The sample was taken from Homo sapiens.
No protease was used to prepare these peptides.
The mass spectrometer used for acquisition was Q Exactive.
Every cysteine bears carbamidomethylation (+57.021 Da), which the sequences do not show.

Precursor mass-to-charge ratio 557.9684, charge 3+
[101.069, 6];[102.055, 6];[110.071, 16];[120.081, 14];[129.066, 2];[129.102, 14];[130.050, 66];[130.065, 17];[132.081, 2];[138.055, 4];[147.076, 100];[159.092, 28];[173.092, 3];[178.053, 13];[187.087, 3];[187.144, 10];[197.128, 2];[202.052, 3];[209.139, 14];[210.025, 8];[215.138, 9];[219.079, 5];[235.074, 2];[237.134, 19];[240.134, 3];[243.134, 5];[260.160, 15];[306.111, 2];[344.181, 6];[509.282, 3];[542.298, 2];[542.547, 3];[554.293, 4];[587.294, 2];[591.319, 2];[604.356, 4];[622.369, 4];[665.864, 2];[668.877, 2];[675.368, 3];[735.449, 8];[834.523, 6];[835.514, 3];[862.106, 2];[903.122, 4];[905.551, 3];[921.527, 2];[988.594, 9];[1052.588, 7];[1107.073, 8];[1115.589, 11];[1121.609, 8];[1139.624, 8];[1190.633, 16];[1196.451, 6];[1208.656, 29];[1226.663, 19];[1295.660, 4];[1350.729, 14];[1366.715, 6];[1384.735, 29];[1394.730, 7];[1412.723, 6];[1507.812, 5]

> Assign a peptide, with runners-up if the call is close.
#1 HVGSKLIVAM(+15.99)SSWLQ 0.99

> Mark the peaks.
y1+ at 147.076, y2+ at 260.160, b2+ at 237.134, b5+ at 509.282, b6+ at 622.369, b7+ at 735.449, b8+ at 834.523, b9+ at 905.551, b10+ at 1052.588, b11+ at 1139.624, b12+ at 1226.663, b13+ at 1412.723, y1-H2O+ at 129.066, y1-NH3+ at 130.050, y2-NH3+ at 243.134, b6-H2O+ at 604.356, b10-CH4SO+ at 988.594, b11-H2O+ at 1121.609, b12-H2O+ at 1208.656, b13-H2O+ at 1394.730, b14-H2O+ at 1507.812, a2+ at 209.139, a13+ at 1384.735, internal AM(+15.99) at 219.079, internal M(+15.99)S at 235.074, internal AM(+15.99)S at 306.111, immonium H at 110.071, immonium W at 159.092

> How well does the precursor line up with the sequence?
m/z (calc) = 557.9677; error = +1.2 ppm.

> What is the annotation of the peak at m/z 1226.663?
The annotation at m/z 1226.663 is b12+, which stands for the first 12 residues (HVGSKLIVAMSS), charge 1+.